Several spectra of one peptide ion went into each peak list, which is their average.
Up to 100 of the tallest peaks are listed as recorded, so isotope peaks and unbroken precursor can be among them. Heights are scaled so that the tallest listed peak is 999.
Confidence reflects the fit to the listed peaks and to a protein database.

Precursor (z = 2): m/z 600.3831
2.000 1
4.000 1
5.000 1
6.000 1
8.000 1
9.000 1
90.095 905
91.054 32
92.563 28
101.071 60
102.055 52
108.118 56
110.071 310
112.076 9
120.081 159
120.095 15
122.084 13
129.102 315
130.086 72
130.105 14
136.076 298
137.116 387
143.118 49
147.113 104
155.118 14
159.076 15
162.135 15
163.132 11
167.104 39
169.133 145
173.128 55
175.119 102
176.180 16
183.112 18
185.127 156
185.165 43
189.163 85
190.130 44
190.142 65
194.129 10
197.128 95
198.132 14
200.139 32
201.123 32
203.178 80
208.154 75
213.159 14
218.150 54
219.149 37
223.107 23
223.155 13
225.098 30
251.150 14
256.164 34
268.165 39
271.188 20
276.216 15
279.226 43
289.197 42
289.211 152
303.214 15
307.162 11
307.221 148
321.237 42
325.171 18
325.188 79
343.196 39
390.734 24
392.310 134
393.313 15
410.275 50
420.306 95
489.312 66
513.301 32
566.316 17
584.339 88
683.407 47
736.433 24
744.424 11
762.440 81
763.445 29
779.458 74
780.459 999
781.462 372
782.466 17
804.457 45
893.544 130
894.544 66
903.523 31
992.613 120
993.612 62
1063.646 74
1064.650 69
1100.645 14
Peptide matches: {"K[+8.0142]AVIPVAGLGTR[+10.0083]": "near certain"}
Mods: a heavy SILAC label on K1 and a heavy SILAC label on R12 | Intensity explained: 41% | Residues whose order the peaks leave open: G8-L9, G10-T11
Fragment matches: 780.459 y8, 781.462 y8 iso1, 185.127 y1, 289.211 b3-H2O, 307.221 b3, 392.310 a4, 893.544 y9, 992.613 y10, 420.306 b4, 584.339 y6, 325.188 y3-H2O, 208.154 b2, 1063.646 y11, 1064.650 y11 iso1, 894.544 y9 iso1, 190.142 b2-H2O, 993.612 y10 iso1, 683.407 y7, 279.226 a3, 343.196 y3, 268.165 y2-H2O, 513.301 y5, 390.734 y8++, 782.466 y8 iso2, 393.313 a4 iso1

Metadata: The analysed material came from Escherichia coli. Spectra were acquired by HCD fragmentation.